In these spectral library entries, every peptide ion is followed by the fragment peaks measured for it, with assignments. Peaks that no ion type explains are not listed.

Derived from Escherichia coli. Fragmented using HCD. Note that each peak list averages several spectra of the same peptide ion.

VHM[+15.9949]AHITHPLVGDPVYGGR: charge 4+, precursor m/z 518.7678
158.093 9 y1-17
175.119 18 y1
209.140 4 a2
237.135 16 b2
272.134 6 y3-17
289.162 27 y3
320.173 4 b3-64
322.187 4 int AHI
384.170 4 b3
435.198 7 y4-17
452.225 100 y4
472.232 7 b8^2
475.575 5 b13^3
551.294 10 y5
577.301 10 b10^2
626.833 5 b11^2
648.347 9 y6
705.350 4 b6
712.859 30 b13^2
788.390 4 b7-18
943.456 9 b8
Probability: 99%

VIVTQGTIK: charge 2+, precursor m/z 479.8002
129.102 41 y1-18
130.087 7 y1-17
147.113 13 y1
185.165 100 a2
197.129 4 int TI-18
201.124 4 y4-17^2
213.160 33 b2
215.139 4 int TI
230.114 5 int TQ
260.197 5 y2
361.244 4 y3
386.204 2 int VTQG
388.182 3 int TQGT
418.266 13 y4
528.313 4 y5-18
529.299 8 y5-17
546.325 8 y5
629.362 4 y6-18
647.373 35 y6
728.430 11 y7-18
746.442 69 y7
859.525 8 y8
Probability: 99%

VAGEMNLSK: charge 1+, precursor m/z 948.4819
72.081 19 imm(V)
84.081 16 imm(K-17)
104.053 19 imm(M)
129.064 8 int AG
129.102 11 y1-18
147.113 12 y1
171.112 17 b2
187.071 49 int GE
216.134 10 y2-18
228.134 59 b3
234.145 85 y2
246.090 51 int MN
258.108 33 int AGE
261.090 11 int EM
318.112 18 int GEM
329.181 13 a4
347.228 52 y3
357.176 80 b4
359.174 44 int MNL
389.148 19 int AGEM
432.153 14 int GEMN
444.244 20 y4-17
461.271 100 y4
488.219 32 b5
585.231 16 b6-17
592.310 60 y5
602.259 49 b6
687.349 14 a7
715.342 57 b7
778.373 41 y7
849.411 14 y8
Probability: 99%

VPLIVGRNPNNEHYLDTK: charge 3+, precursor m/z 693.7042
147.113 35 y1
169.134 38 a2
183.150 80 int PL-28
197.129 59 b2
211.145 80 int PL
216.099 51 int NE-28
230.152 17 y2-18
244.094 78 int NE
248.161 100 y2
310.213 31 b3
324.229 28 int PLI
363.186 19 y3
395.303 15 a4
423.297 20 b4
476.272 17 y4
639.336 20 y5
660.682 33 y17^3
776.396 16 y6
779.376 42 y13^2
820.400 20 y14-17^2
828.910 85 y14^2
876.943 19 y15-17^2
885.452 96 y15^2
916.477 17 b16^2
916.979 21 b16^2 isotope
933.487 18 y16-17^2
941.995 62 y16^2
990.517 24 y17^2
Probability: 99%